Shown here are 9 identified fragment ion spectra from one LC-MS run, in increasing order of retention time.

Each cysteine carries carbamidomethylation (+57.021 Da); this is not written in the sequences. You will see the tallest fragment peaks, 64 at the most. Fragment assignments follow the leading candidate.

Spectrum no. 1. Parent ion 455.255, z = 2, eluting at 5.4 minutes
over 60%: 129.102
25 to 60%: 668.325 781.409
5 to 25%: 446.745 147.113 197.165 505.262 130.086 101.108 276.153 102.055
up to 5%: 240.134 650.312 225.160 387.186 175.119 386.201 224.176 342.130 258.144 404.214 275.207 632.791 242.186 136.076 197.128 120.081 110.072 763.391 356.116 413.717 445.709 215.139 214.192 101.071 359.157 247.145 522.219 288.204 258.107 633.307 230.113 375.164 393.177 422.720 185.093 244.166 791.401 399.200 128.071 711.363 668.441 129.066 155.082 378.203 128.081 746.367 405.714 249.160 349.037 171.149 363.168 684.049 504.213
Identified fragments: 147.113 (y1+ +K), 276.153 (y2+ +E), 404.214 (y3+ +Q), 505.262 (y4+ +T), 668.325 (y5+ +Y), 781.409 (y6+ +I), 242.186 (b2+ +KI), 763.391 (b6+), 129.102 (y1-H2O+), 130.086 (y1-NH3+), 258.144 (y2-H2O+), 386.201 (y3-H2O+), 387.186 (y3-NH3+), 650.312 (y5-H2O+), 224.176 (b2-H2O+), 225.160 (b2-NH3+), 746.367 (b6-NH3+), 101.108 (a1+), 214.192 (a2+), 446.745 (parent-NH3++), 230.113 (internal TQ), 258.107 (internal QE), 359.157 (internal TQE), 375.164 (internal YTQ-H2O), 378.203 (internal IYT), 393.177 (internal YTQ), 522.219 (internal YTQE), 101.071 (Imm-Q), 102.055 (Imm-E), 136.076 (Imm-Y)
Peptide call: KIYTQEK (0.99)
Mods: none

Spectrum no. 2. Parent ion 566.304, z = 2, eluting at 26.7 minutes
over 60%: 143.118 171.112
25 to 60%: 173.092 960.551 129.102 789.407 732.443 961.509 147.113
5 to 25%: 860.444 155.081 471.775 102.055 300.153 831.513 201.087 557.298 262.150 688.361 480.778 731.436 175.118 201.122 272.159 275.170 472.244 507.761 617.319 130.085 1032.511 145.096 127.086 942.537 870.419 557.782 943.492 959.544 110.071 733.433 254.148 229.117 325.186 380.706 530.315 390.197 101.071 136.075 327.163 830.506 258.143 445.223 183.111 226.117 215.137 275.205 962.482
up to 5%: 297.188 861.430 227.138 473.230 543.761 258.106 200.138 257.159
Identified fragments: 147.113 (y1+ +K), 275.170 (y2+ +Q), 390.197 (y3+ +D), 617.319 (y5+ +NL), 688.361 (y6+ +A), 789.407 (y7+ +T), 860.444 (y8+ +A), 171.112 (b2+ +VA), 272.159 (b3+ +T), 129.102 (y1-H2O+), 130.085 (y1-NH3+), 257.159 (y2-H2O+), 258.143 (y2-NH3+), 472.244 (y9-H2O++), 507.761 (y10-H2O++), 254.148 (b3-H2O+), 325.186 (b4-H2O+), 143.118 (a2+), 557.298 (parent-H2O++), 145.096 (internal AT-CO), 155.081 (internal AT-H2O), 173.092 (internal AT), 201.122 (internal LD-CO), 229.117 (internal LD), 101.071 (Imm-Q)
Peptide call: VATATANLDQK (0.99)
Mods: none

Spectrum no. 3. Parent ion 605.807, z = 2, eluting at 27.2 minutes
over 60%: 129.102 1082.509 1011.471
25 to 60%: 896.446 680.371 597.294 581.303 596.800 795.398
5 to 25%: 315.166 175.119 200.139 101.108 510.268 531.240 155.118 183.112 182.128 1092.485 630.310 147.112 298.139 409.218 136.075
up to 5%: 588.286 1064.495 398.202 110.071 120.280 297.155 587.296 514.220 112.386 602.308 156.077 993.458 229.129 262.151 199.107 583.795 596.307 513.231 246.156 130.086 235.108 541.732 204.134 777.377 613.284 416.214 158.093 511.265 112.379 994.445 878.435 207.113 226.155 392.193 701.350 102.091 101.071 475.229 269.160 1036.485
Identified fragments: 175.119 (y1+ +R), 246.156 (y2+ +A), 409.218 (y3+ +Y), 510.268 (y4+ +T), 581.303 (y5+ +A), 680.371 (y6+ +V), 795.398 (y7+ +D), 398.202 (y7++), 896.446 (y8+ +T), 1011.471 (y9+ +D), 1082.509 (y10+ +A), 200.139 (b2+ +KA), 315.166 (b3+ +D), 416.214 (b4+ +T), 531.240 (b5+ +D), 630.310 (b6+ +V), 701.350 (b7+ +A), 1036.485 (b10+ +TYA), 158.093 (y1-NH3+), 229.129 (y2-NH3+), 392.193 (y3-NH3+), 878.435 (y8-H2O+), 993.458 (y9-H2O+), 994.445 (y9-NH3+), 1064.495 (y10-H2O+), 182.128 (b2-H2O+), 183.112 (b2-NH3+), 297.155 (b3-H2O+), 298.139 (b3-NH3+), 513.231 (b5-H2O+), 613.284 (b6-NH3+), 101.108 (a1+), 596.800 (parent-H2O++), 597.294 (parent-NH3++), 207.113 (internal YA-CO), 235.108 (internal YA), 136.075 (Imm-Y)
Peptide call: KADTDVATYAR (0.99)
Mods: none

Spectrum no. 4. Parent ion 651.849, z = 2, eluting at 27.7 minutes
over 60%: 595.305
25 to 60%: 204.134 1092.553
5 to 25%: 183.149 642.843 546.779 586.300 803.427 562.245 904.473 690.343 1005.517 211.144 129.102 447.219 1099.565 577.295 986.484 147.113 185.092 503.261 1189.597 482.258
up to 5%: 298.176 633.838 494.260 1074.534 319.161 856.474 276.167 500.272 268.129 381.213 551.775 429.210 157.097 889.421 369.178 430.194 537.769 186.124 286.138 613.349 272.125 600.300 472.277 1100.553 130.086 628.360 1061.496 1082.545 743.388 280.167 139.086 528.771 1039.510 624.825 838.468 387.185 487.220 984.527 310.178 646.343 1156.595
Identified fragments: 147.113 (y1+ +K), 204.134 (y2+ +G), 319.161 (y3+ +D), 447.219 (y4+ +Q), 562.245 (y5+ +D), 690.343 (y6+ +K), 803.427 (y7+ +L), 904.473 (y8+ +T), 1005.517 (y9+ +T), 503.261 (y9++), 1092.553 (y10+ +S), 546.779 (y10++), 1189.597 (y11+ +P), 595.305 (y11++), 211.144 (b2+ +LP), 298.176 (b3+ +S), 500.272 (b5+ +TT), 613.349 (b6+ +L), 856.474 (b8+ +KD), 984.527 (b9+ +Q), 1099.565 (b10+ +D), 1156.595 (b11+ +G), 129.102 (y1-H2O+), 130.086 (y1-NH3+), 186.124 (y2-H2O+), 429.210 (y4-H2O+), 430.194 (y4-NH3+), 494.260 (y9-H2O++), 1074.534 (y10-H2O+), 537.769 (y10-H2O++), 586.300 (y11-H2O++), 280.167 (b3-H2O+), 381.213 (b4-H2O+), 482.258 (b5-H2O+), 838.468 (b8-H2O+), 1082.545 (b10-NH3+), 183.149 (a2+), 472.277 (a5+), 642.843 (parent-H2O++), 157.097 (internal PS-CO), 185.092 (internal PS), 268.129 (internal PST-H2O), 286.138 (internal PST), 387.185 (internal PSTT)
Peptide call: LPSTTLKDQDGK (0.99)
Mods: none

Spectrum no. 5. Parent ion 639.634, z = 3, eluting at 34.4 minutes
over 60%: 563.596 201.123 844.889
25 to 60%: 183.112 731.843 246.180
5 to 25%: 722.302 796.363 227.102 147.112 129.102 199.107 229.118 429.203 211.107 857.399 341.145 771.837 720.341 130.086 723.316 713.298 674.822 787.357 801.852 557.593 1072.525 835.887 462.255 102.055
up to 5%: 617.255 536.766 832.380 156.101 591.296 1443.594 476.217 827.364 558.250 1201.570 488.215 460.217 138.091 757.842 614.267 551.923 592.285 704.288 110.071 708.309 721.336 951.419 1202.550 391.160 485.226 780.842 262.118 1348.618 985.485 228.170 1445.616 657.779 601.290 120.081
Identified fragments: 147.112 (y1+ +K), 246.180 (y2+ +V), 462.255 (y4+ +SE), 591.296 (y5+ +E), 720.341 (y6+ +E), 857.399 (y7+ +H), 429.203 (y7++), 985.485 (y8+ +K), 1072.525 (y9+ +S), 536.766 (y9++), 1201.570 (y10+ +E), 601.290 (y10++), 674.822 (y11++ +F), 731.843 (y12++ +N), 796.363 (y13++ +E), 844.889 (y14++ +P), 563.596 (y14+++), 229.118 (b2+ +EV), 771.837 (b13++), 129.102 (y1-H2O+), 130.086 (y1-NH3+), 228.170 (y2-H2O+), 592.285 (y10-H2O++), 787.357 (y13-H2O++), 835.887 (y14-H2O++), 211.107 (b2-H2O+), 102.055 (a1+), 201.123 (a2+), 199.107 (internal PE-CO), 227.102 (internal PE), 262.118 (internal NF), 341.145 (internal PEN), 391.160 (internal ENF), 488.215 (internal PENF), 617.255 (internal PENFE), 704.288 (internal PENFES), 110.071 (Imm-H), 120.081 (Imm-F)
Peptide call: EVPENFESKHEESEVK (0.99)
Mods: none

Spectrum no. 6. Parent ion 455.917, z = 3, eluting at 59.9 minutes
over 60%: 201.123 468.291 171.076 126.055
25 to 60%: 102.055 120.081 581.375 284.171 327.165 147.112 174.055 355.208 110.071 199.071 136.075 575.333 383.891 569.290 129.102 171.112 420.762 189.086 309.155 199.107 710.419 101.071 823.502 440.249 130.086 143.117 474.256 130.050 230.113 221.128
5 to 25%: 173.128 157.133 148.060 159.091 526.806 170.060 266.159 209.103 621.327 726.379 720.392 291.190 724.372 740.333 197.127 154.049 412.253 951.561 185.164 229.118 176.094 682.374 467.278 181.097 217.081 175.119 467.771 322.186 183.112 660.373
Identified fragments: 147.112 (y1+ +K), 284.171 (y2+ +H), 355.208 (y3+ +A), 468.291 (y4+ +L), 581.375 (y5+ +I), 291.190 (y5++), 710.419 (y6+ +E), 823.502 (y7+ +L), 412.253 (y7++), 951.561 (y8+ +Q), 526.806 (y9++ +T), 575.333 (y10++ +P), 383.891 (y10+++), 217.081 (b2+ +ES), 129.102 (y1-H2O+), 130.086 (y1-NH3+), 266.159 (y2-H2O+), 467.278 (y8-H2O++), 467.771 (y8-NH3++), 199.071 (b2-H2O+), 102.055 (a1+), 189.086 (a2+), 309.155 (internal PTQ-H2O), 322.186 (internal LAH), 327.165 (internal PTQ), 440.249 (internal PTQL), 569.290 (internal PTQLE), 682.374 (internal PTQLEI), 101.071 (Imm-Q), 110.071 (Imm-H)
Peptide call: ESPTQLEILAHK (0.99)
Mods: none

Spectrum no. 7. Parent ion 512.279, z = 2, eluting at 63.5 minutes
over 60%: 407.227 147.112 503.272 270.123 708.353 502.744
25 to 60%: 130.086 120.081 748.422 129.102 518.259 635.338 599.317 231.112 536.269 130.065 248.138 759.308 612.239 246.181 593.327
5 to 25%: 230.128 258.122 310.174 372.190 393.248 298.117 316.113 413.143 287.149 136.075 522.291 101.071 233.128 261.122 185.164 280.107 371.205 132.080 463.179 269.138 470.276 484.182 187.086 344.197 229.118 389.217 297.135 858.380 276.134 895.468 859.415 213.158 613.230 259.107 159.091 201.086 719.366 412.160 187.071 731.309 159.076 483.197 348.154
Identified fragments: 147.112 (y1+ +K), 310.174 (y2+ +Y), 407.227 (y3+ +P), 536.269 (y4+ +E), 635.338 (y5+ +V), 748.422 (y6+ +L), 276.134 (b2+ +QF), 389.217 (b3+ +L), 129.102 (y1-H2O+), 130.086 (y1-NH3+), 518.259 (y4-H2O+), 258.122 (b2-H2O+), 259.107 (b2-NH3+), 371.205 (b3-H2O+), 372.190 (b3-NH3+), 470.276 (b4-H2O+), 599.317 (b5-H2O+), 101.071 (a1+), 248.138 (a2+), 503.272 (parent-H2O++), 185.164 (internal LV-CO), 213.158 (internal LV), 229.118 (internal VE), 233.128 (internal PY-CO), 261.122 (internal PY), 120.081 (Imm-F), 136.075 (Imm-Y)
Peptide call: QFLVEPYK (0.99)
Mods: none
Probable co-eluting peptide: QWDAEFVK (2+), giving 246.181 (y2+), 393.248 (y3+), 522.291 (y4+), 593.327 (y5+), 708.353 (y6+)

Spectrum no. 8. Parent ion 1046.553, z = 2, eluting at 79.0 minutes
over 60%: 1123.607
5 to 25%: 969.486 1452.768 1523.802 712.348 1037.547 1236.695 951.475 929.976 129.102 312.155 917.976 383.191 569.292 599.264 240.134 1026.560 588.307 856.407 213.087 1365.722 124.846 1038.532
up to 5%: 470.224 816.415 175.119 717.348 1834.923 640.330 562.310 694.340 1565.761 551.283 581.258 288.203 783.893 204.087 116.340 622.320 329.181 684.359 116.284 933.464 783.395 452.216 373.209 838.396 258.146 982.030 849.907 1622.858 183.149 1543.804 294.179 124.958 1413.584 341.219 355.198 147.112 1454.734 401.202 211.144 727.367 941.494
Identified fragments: 175.119 (y1+ +R), 288.203 (y2+ +I), 588.307 (y5+ +GNE), 717.348 (y6+ +E), 816.415 (y7+ +V), 1026.560 (y9+ +PI), 1123.607 (y10+ +P), 562.310 (y10++), 1236.695 (y11+ +L), 1365.722 (y12+ +E), 1452.768 (y13+ +S), 1523.802 (y14+ +A), 1622.858 (y15+ +V), 1834.923 (y17+ +PD), 917.976 (y17++), 982.030 (y18++ +K), 258.146 (b2+ +EK), 355.198 (b3+ +P), 470.224 (b4+ +D), 569.292 (b5+ +V), 640.330 (b6+ +A), 727.367 (b7+ +S), 856.407 (b8+ +E), 969.486 (b9+ +L), 240.134 (b2-H2O+), 452.216 (b4-H2O+), 551.283 (b5-H2O+), 622.320 (b6-H2O+), 838.396 (b8-H2O+), 951.475 (b9-H2O+), 1543.804 (b15-H2O+), 941.494 (a9+), 1037.547 (parent-H2O++), 183.149 (internal LP-CO), 211.144 (internal LP), 213.087 (internal PD), 312.155 (internal PDV), 383.191 (internal PDVA), 401.202 (internal ASEL), 599.264 (internal PDVASE)
Peptide call: EKPDVASELPPIVEGNEIR (0.99)
Mods: none

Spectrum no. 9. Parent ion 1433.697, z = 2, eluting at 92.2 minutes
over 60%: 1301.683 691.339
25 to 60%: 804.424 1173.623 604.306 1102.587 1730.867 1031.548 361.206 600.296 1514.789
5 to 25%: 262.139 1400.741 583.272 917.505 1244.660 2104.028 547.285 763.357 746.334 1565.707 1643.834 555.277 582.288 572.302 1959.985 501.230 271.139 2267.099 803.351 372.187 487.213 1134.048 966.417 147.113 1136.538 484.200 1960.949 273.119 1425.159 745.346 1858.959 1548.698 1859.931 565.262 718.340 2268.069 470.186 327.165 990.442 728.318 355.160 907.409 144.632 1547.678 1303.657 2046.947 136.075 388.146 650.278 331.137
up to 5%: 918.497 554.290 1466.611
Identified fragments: 147.113 (y1+ +K), 262.139 (y2+ +D), 361.206 (y3+ +V), 547.285 (y4+ +W), 604.306 (y5+ +G), 691.339 (y6+ +S), 804.424 (y7+ +L), 917.505 (y8+ +I), 1031.548 (y9+ +N), 1102.587 (y10+ +A), 1173.623 (y11+ +A), 1244.660 (y12+ +A), 1301.683 (y13+ +G), 1400.741 (y14+ +V), 1514.789 (y15+ +N), 1643.834 (y16+ +E), 1730.867 (y17+ +S), 1959.985 (y19+ +TQ), 2104.028 (y21+ +GS), 2267.099 (y22+ +Y), 1134.048 (y22++), 501.230 (b5+), 600.296 (b6+ +V), 763.357 (b7+ +Y), 907.409 (b9+ +GS), 1565.707 (b15+), 484.200 (b5-NH3+), 582.288 (b6-H2O+), 583.272 (b6-NH3+), 745.346 (b7-H2O+), 746.334 (b7-NH3+), 803.351 (b8-NH3+), 990.442 (b10-H2O+), 1547.678 (b15-H2O+), 572.302 (a6+), 271.139 (internal NGV), 273.119 (internal TNG), 331.137 (internal SGW), 372.187 (internal TNGV), 388.146 (internal DTNG), 136.075 (Imm-Y)
Peptide call: LDTNGVYGSTQSENVGAAANILSGWVDK (0.99)
Mods: none

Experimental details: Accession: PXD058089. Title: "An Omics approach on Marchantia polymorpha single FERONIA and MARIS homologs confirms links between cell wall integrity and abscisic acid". The specimen is from Marchantia polymorpha. Experimental condition: run type: fraction series; material: thallus with rhizoids; pooled conditions: Tak-1, Tak-2, Mpfer-1, Mpmri-1; extract: strong cation exchange fractionation; fraction: SCX fraction 7. Digestion of the proteins employed trypsin. Mass spectrometer: Q Exactive Plus. Fragmentation method: HCD.